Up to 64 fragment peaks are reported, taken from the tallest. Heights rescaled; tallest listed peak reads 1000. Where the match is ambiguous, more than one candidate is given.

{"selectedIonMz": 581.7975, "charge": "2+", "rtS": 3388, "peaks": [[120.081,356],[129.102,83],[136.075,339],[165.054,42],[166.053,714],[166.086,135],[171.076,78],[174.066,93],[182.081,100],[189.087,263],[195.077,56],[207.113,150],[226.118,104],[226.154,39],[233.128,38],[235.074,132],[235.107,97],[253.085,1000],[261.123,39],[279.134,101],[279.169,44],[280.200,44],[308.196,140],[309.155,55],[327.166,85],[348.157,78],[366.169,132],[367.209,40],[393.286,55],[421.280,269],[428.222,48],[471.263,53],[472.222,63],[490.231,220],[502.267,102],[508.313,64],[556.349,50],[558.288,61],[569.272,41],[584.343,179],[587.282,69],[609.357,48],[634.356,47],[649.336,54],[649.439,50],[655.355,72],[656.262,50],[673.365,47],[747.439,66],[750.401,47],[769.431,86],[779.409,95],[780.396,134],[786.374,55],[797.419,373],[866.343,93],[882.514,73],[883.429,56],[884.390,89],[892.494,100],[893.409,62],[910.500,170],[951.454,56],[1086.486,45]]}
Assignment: YPQTPPILSM[+15.9949], 99%
Elemental formula: C53H83N11O16S
Matched intensity: 62%
Bonds covered: 6 of 9
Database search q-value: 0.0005
Precursor neutral mass: 1161.580 Da
Assigned peaks: 166.05: y(1), 253.09: y(2), 366.17: y(3), 261.12: b(2), 490.23: b(4), 587.28: b(5), 797.42: b(7), 910.50: b(8), 189.09: y(2)-64, 235.07: y(2)-18, 348.16: y(3)-18, 609.36: y(6)-64, 472.22: b(4)-18, 569.27: b(5)-18, 779.41: b(7)-18, 780.40: b(7)-17, 892.49: b(8)-18, 233.13: a(2), 226.12: int PQ, 308.20: int PPI, 309.16: int PQT-18, 327.17: int PQT, 421.28: int PPIL, 508.31: int PPILS, 634.36: int PQTPPI, 136.08: immonium Y

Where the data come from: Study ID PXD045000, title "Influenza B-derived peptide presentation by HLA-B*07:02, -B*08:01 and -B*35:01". Sample from Homo sapiens. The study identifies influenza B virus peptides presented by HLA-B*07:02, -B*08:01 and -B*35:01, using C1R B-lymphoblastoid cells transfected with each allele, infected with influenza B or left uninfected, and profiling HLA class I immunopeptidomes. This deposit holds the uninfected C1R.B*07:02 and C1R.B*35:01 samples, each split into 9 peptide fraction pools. Recorded for this sample: strain: C1R.B*35:01; material: B-lymphoblastoid cells; genotype: transfected with HLA-B*35:01; treatment: uninfected; extract: HLA class I peptides immunopurified with W6/32 antibody; fraction: pool 7. Enzyme field: none; sample not digested. Data were collected on Q Exactive.